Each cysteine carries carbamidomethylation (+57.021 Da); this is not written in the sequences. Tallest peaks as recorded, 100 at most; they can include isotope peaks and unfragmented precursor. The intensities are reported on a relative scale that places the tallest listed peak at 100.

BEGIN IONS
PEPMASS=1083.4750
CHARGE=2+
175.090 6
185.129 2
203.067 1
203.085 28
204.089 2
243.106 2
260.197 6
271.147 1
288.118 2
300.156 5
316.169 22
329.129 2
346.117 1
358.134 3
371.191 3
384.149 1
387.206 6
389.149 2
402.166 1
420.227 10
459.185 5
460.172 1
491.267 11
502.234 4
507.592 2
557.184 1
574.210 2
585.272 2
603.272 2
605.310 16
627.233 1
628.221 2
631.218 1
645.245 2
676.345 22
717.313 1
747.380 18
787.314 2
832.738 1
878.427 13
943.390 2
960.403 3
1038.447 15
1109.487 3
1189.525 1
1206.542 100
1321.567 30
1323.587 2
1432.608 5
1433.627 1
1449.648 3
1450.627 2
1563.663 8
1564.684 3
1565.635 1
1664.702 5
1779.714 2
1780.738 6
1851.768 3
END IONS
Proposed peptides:
#1 MAIADTNQDPACMAANACLK (99%)
Modifications: only the fixed ones | Intensity explained: 90% | Bond coverage: 17 of 19 | From protein: Putative hydroxymethylglutaryl-CoA synthase (hcs, A0A060HLX3) | Position in protein: 47-66 | Species: Nitrososphaera viennensis | Order not fixed by the main ion series: M1-A2, L19-K20
Fragment ions: y2+ 260.20, y3+ 420.23, y4+ 491.27, y5+ 605.31, y6+ 676.35, y7+ 747.38, y8+ 878.43, y9+ 1038.45, y10+ 1109.49, y11+ 1206.54, y12+ 1321.57, y13+ 1449.65, y14+ 1563.66, y15+ 1664.70, y16+ 1779.71, b2+ 203.09, b3+ 316.17, b4+ 387.21, b5+ 502.23, b6+ 603.27, b7+ 717.31, b9+ 960.40, y11-NH3+ 1189.53, y13-NH3+ 1432.61, b6-H2O+ 585.27, b9-NH3+ 943.39, a2+ 175.09, internal-AI 185.13, internal-NQ 243.11, internal-ADT 288.12, internal-IAD 300.16, internal-PAC 329.13, internal-NAC 346.12, internal-NQD 358.13, internal-AIAD 371.19, internal-DTNQ 459.19, b2+ iso1 204.09

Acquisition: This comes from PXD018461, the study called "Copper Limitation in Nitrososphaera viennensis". Species sampled: Nitrososphaera viennensis EN76. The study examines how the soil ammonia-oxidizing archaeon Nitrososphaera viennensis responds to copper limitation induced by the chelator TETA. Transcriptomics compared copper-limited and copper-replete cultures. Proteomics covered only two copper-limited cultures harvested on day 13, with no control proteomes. Experimental condition: strain: EN76; material: cells; treatment: copper limitation (TETA chelator); time: 13 days; extract: TRIzol protein extract. Enzymatic digestion was performed using trypsin. Acquisition was done on Q Exactive Plus. Fragment peaks have been charge-reduced to 1+ wherever their charge could be determined.